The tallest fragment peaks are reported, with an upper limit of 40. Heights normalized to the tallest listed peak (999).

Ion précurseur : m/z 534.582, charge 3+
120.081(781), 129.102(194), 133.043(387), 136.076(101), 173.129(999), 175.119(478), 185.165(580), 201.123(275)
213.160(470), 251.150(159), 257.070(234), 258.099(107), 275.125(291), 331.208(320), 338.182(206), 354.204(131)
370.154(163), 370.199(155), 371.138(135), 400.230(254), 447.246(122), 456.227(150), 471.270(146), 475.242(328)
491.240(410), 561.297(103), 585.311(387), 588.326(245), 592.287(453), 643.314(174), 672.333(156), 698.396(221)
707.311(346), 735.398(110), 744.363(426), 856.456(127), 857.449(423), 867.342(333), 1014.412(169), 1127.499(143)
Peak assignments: 175.119 -> y1 +R; 331.208 -> y3 +GV; 491.240 -> y4 +C(cam); 592.287 -> y5 +T; 707.311 -> y6 +D; 867.342 -> y7 +C(cam); 1014.412 -> y8 +F; 1127.499 -> y9 +L; 201.123 -> b2 +SI; 338.182 -> b3 +H; 475.242 -> b4 +H; 588.326 -> b5 +L; 735.398 -> b6 +F; 173.129 -> a2; 447.246 -> a4; 251.150 -> IH internal; 275.125 -> HH internal; 120.081 -> Imm-F; 133.043 -> Imm-C(cam)
Peptide: SIHHLFC(cam)DTC(cam)GVR 0.99
Mods: carbamidomethylation on C7 and carbamidomethylation on C10
Elemental formula: C67H104N22O20S2
Monoisotopic mass: 1600.7239 Da
Cleavages seen: 10 of 12
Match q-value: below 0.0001
Source protein: CENP-V/GFA domain-containing protein (MXAN_5977, Q1CZR1)
Location: 82-94
Species: Myxococcus xanthus
Stretches of unproven order: S1-I2, G11-V12

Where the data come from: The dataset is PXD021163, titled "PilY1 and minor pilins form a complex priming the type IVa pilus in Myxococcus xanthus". The sample was taken from Myxococcus xanthus DK 1622. Experimental condition: strain: DK1622 derivative. The peptides come from proteins digested with trypsin. Acquired on Q Exactive.